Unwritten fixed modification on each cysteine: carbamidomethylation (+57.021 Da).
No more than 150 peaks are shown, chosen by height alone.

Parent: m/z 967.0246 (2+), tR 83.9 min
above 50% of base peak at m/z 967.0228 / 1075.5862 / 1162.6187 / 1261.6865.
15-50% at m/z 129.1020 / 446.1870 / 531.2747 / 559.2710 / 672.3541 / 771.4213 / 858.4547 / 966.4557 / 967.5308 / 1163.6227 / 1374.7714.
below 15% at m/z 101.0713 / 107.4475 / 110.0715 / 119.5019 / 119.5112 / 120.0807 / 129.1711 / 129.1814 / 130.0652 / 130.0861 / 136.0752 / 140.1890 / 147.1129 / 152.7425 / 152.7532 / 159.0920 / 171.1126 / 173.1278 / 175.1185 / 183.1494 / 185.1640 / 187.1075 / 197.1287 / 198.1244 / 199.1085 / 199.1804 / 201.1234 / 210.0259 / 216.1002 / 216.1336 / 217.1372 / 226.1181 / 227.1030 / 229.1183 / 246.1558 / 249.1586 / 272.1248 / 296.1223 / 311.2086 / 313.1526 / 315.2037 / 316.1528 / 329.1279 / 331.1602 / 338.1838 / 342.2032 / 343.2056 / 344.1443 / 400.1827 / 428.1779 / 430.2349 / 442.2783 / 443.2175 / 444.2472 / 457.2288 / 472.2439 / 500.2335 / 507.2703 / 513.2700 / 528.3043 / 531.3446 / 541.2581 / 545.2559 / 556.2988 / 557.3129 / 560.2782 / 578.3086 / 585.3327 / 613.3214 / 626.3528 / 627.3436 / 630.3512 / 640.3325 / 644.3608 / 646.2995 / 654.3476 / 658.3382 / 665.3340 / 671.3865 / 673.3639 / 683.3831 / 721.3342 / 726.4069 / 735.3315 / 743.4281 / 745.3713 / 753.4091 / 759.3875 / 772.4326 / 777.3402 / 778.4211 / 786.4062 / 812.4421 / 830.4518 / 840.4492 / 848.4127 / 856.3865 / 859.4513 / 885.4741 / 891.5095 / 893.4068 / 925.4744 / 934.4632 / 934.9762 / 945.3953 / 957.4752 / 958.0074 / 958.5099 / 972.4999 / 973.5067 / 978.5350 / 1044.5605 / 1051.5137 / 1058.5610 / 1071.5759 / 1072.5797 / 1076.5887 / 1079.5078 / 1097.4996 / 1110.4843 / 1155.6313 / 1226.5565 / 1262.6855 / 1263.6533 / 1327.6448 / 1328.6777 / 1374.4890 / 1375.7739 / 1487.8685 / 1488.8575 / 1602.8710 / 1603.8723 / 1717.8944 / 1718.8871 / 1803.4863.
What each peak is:
* 175.1185 = y1 +R
* 246.1558 = y2 +A
* 507.2703 = y4 +NF
* 578.3086 = y5 +A
* 665.3340 = y6 +S
* 778.4211 = y7 +L
* 891.5095 = y8 +I
* 978.5350 = y9 +S
* 1075.5862 = y10 +P
* 1162.6187 = y11 +S
* 1261.6865 = y12 +V
* 1374.7714 = y13 +I
* 1602.8710 = y15 +DI
* 1717.8944 = y16 +D
* 216.1336 = b2 +SK
* 331.1602 = b3 +D
* 446.1870 = b4 +D
* 559.2710 = b5 +I
* 672.3541 = b6 +I
* 771.4213 = b7 +V
* 858.4547 = b8 +S
* 1155.6313 = b11 +PSI
* 1058.5610 = y10-17
* 198.1244 = b2-18
* 199.1085 = b2-17
* 313.1526 = b3-18
* 428.1779 = b4-18
* 541.2581 = b5-18
* 654.3476 = b6-18
* 753.4091 = b7-18
* 840.4492 = b8-18
* 531.2747 = a5
* 644.3608 = a6
* 743.4281 = a7
* 958.0074 = parent-18^2
* 967.0228 = parent^2
* 173.1278 = int. SI-28
* 187.1075 = int. VS
* 201.1234 = int. SI
* 229.1183 = int. DI
* 272.1248 = int. SPS
* 342.2032 = int. DII
* 344.1443 = int. DDI
* 457.2288 = int. DDII
* 120.0807 = immonium F
* 217.1372 = b2+i
* 560.2782 = b5+i
* 859.4513 = b8+i
* 958.5099 = parent-18^2+i
* 967.5308 = parent^2+i
* 1076.5887 = y10+i
* 1163.6227 = y11+i
* 1262.6855 = y12+i
* 1375.7739 = y13+i
* 1603.8723 = y15+i
* 1718.8871 = y16+i
Hits:
* SKDDIIVSPSILSANFAR - near certain, 99%
Modified residues: none; Bonds covered: 15 of 17; Termini: one end was not made by the enzyme; Order taken from the database: S1-K2, N15-F16

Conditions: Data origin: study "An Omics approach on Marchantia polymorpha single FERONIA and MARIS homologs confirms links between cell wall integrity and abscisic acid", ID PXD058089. The sample is from Marchantia polymorpha. Conditions of this sample: run type: fraction series; material: thallus with rhizoids; pooled conditions: Tak-1, Tak-2, Mpfer-1, Mpmri-1; extract: strong cation exchange fractionation; fraction: SCX fraction 8. Digested with trypsin. MS instrument: Q Exactive Plus | fragmentation: HCD.